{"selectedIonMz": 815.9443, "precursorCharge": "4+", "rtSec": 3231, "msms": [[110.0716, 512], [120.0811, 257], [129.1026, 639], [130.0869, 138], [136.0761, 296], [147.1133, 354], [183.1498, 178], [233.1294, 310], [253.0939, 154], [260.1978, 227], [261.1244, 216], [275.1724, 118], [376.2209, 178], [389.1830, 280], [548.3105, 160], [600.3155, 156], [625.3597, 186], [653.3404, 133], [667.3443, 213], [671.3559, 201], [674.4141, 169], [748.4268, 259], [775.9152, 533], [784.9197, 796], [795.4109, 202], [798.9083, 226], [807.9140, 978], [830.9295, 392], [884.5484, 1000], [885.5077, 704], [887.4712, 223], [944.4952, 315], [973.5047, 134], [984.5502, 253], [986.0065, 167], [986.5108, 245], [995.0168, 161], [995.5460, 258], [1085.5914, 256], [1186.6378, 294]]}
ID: LVYHSAPSSSGPLHGVALNTPYQPLSVIDLK, probability 90%
Modified residues: none
Chemical formula: C149H234N38O44
Calculated mass: 3259.7241 Da
Mass error: +7.3 ppm
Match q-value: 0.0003
Neutral mass: 3259.748 Da
Peak identities:
884.5484	y8+
129.1026	y1-H2O+
110.0716	H immonium
830.9295	b17++
147.1133	y1+
944.4952	b19++
233.1294	internal PY-CO
136.0761	Y immonium
389.1830	internal PYQ
986.5108	b20-NH3++
260.1978	y2+
887.4712	b18++
261.1244	internal PY
795.4109	b16++
671.3559	b6+
625.3597	internal PLSVID
376.2209	b3+
674.4141	y6+
986.0065	b20-H2O++
995.0168	b20++
600.3155	b5+
130.0869	y1-NH3+
653.3404	b6-H2O+

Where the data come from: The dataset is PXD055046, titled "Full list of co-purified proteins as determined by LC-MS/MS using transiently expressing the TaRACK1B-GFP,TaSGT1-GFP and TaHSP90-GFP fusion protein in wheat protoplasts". Sample from Triticum aestivum. Conditions of this sample: material: protoplasts; genotype: transient expression of TaSGT1-GFP; treatment: bait TaSGT1-GFP; time: 16 h after transfection; extract: immunoprecipitation eluate. The proteins were cleaved with trypsin. These are HCD spectra.